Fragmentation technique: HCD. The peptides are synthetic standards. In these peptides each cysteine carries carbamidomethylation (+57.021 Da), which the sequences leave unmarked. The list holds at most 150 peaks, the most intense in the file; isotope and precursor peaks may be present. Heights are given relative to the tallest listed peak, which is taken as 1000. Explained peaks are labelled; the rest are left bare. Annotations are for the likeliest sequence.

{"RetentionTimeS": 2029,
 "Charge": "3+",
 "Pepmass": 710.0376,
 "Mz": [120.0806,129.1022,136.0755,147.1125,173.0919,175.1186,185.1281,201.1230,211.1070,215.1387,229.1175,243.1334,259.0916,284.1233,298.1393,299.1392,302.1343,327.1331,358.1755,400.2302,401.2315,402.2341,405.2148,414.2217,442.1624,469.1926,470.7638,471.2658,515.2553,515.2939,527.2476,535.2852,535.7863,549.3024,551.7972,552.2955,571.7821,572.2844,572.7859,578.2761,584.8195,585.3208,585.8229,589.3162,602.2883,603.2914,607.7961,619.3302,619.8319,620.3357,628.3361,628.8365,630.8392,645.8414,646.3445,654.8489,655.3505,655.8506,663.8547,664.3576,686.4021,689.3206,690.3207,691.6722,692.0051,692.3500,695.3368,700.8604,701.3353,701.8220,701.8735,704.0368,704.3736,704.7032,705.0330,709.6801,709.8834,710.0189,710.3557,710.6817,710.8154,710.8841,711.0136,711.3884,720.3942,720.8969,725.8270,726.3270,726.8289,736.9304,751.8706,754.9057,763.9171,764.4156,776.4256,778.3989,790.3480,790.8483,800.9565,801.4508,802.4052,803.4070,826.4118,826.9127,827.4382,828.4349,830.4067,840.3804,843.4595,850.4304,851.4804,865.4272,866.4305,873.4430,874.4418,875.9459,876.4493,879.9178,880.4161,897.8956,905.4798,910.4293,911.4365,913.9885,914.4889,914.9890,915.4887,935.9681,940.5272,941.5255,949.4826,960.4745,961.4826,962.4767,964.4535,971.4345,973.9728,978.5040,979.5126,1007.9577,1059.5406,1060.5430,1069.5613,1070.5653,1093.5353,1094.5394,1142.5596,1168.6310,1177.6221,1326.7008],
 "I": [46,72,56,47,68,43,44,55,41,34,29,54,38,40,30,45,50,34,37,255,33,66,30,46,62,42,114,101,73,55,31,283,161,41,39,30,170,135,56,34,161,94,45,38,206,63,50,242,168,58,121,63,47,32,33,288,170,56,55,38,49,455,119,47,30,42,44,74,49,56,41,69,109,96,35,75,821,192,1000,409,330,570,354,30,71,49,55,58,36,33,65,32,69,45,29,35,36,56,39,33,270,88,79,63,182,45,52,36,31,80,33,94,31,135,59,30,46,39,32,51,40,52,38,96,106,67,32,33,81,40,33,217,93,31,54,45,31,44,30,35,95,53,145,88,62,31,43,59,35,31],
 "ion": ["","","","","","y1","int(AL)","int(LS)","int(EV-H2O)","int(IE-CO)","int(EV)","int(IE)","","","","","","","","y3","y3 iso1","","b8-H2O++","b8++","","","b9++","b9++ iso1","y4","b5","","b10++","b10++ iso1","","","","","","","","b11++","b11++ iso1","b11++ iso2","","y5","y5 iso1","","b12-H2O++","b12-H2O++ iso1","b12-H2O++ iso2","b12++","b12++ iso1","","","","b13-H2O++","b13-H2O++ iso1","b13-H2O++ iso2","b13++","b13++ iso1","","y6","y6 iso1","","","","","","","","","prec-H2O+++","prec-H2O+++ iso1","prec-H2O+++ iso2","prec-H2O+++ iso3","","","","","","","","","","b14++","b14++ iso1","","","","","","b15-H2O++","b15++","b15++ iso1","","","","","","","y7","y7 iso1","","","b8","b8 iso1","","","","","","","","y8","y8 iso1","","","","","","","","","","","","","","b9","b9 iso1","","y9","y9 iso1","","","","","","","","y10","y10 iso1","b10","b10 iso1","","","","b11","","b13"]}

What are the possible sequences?
#1 RLSASPSQIEVSALSSDPQR: secure

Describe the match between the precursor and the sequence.
The calculated value is m/z 710.0379, and the resulting error is -0.5 ppm.